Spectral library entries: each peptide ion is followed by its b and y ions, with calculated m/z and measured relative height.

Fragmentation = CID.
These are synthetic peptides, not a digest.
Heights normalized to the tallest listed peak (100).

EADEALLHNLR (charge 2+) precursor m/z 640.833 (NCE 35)
201.09: 2.1 (b(2))
288.20: 8.3 (y(2))
316.11: 13.2 (b(3))
326.70: 0.7 (y(5)(2+))
383.24: 4.9 (y(6)(2+))
402.25: 32.3 (y(3))
418.76: 12.5 (y(7)(2+))
440.21: 5.4 (b(8)(2+))
445.16: 3.4 (b(4))
483.28: 47.7 (y(8)(2+))
497.24: 1.4 (b(9)(2+))
516.19: 9.3 (b(5))
539.30: 100.0 (y(4))
540.79: 43.2 (y(9)(2+))
576.31: 14.4 (y(10)(2+))
629.28: 19.1 (b(6))
652.39: 70.8 (y(5))
742.36: 14.7 (b(7))
765.47: 47.5 (y(6))
836.51: 29.2 (y(7))
879.42: 19.5 (b(8))
965.55: 20.2 (y(8))
993.46: 6.6 (b(9))
1080.58: 6.7 (y(9))
1106.55: 8.1 (b(10))
1151.62: 1.2 (y(10))

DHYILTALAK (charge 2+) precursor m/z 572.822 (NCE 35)
218.15: 3.9 (y(2))
253.09: 55.9 (b(2))
331.23: 2.1 (y(3))
372.19: 0.1 (b(6)(2+))
402.27: 5.1 (y(4))
407.71: 0.4 (b(7)(2+))
416.16: 43.4 (b(3))
464.25: 0.7 (b(8)(2+))
499.77: 0.2 (b(9)(2+))
503.32: 12.7 (y(5))
515.31: 38.0 (y(9)(2+))
529.24: 14.0 (b(4))
616.40: 30.8 (y(6))
642.32: 6.9 (b(5))
729.49: 57.7 (y(7))
743.37: 2.5 (b(6))
814.41: 3.7 (b(7))
892.55: 100.0 (y(8))
927.49: 7.1 (b(8))
998.53: 6.0 (b(9))

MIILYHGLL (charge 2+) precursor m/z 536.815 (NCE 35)
245.13: 35.0 (b(2))
245.19: 35.0 (y(2))
302.21: 0.6 (y(3))
358.21: 17.6 (y(6)(2+))
358.22: 17.6 (b(3))
386.21: 0.2 (b(6)(2+))
414.73: 11.1 (b(7)(2+))
414.75: 11.1 (y(7)(2+))
439.27: 4.5 (y(4))
471.27: 34.7 (b(8)(2+))
471.29: 34.7 (y(8)(2+))
471.30: 34.7 (b(4))
602.33: 22.5 (y(5))
634.36: 2.4 (b(5))
715.41: 31.9 (y(6))
771.42: 2.6 (b(6))
828.44: 100.0 (b(7))
828.50: 100.0 (y(7))
941.53: 30.2 (b(8))
941.58: 30.2 (y(8))

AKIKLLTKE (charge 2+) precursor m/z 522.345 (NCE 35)
148.06: 0.6 (y(1))
200.14: 20.0 (b(2))
276.16: 8.5 (y(2))
313.22: 14.1 (b(3))
334.25: 0.1 (b(6)(2+))
366.24: 0.3 (y(6)(2+))
377.20: 12.9 (y(3))
384.77: 0.6 (b(7)(2+))
422.78: 3.4 (y(7)(2+))
441.32: 8.9 (b(4))
448.82: 100.0 (b(8)(2+))
486.83: 10.7 (y(8)(2+))
490.29: 11.3 (y(4))
554.40: 6.9 (b(5))
603.37: 20.2 (y(5))
667.49: 20.4 (b(6))
731.47: 30.4 (y(6))
768.53: 32.2 (b(7))
844.55: 59.1 (y(7))
896.63: 7.1 (b(8))
972.65: 0.2 (y(8))